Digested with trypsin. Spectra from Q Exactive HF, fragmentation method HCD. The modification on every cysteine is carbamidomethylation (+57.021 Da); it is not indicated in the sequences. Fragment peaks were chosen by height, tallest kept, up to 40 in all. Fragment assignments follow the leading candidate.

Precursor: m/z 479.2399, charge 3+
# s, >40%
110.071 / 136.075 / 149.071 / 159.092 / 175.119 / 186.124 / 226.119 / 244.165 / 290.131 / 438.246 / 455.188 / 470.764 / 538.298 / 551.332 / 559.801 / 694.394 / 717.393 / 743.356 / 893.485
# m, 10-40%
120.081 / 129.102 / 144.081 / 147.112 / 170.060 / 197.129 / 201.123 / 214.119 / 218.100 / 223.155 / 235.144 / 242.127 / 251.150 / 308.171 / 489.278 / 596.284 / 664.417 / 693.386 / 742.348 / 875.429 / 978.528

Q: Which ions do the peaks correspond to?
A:
559.801: y10++
244.165: y2
551.332: y5
110.071: imm. H
455.188: int. PQND
159.092: imm. W
290.131: a2
438.246: y4
893.485: y8
664.417: y6
308.171: int. LGH
129.102: y1-H2O
147.112: y1

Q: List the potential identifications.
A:
  WMPQNDLLGHPK: high